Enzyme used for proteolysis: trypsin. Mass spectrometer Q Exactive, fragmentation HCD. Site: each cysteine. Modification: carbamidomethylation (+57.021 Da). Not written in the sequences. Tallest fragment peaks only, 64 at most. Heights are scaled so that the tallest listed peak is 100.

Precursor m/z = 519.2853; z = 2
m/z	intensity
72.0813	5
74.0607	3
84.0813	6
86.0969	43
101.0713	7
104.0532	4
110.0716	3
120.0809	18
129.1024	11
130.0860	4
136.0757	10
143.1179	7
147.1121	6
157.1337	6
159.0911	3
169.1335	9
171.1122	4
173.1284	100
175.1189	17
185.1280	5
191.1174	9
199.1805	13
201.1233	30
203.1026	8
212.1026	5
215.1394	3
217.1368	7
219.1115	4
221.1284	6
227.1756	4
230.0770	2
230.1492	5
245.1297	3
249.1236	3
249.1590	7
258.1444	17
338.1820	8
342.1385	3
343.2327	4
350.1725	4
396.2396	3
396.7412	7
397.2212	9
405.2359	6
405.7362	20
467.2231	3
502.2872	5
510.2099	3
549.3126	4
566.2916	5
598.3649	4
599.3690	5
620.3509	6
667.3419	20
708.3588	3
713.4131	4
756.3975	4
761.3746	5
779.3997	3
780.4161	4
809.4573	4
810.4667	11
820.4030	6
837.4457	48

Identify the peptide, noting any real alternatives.
1. TVGITVEYR (confident)

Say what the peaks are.
a2+ 173.13; y7+ 837.45; immonium L/I 86.10; b2+ 201.12; y5+ 667.34; b3+ 258.14; y1+ 175.12; immonium Y 136.08; y2+ 338.18; internal GI-CO 143.12; a3+ 230.15; y4+ 566.29; immonium V 72.08; internal GI 171.11; y3+ 467.22; a1+ 74.06; internal IT 215.14

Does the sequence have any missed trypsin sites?
No.

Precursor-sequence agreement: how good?
The m/z calculates to 519.2849, so the error is +0.7 ppm.

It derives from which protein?
28S ribosomal protein S30, mitochondrial (PSYICH_LOCUS7034, A0A9P0GEA2), residues 335 to 343.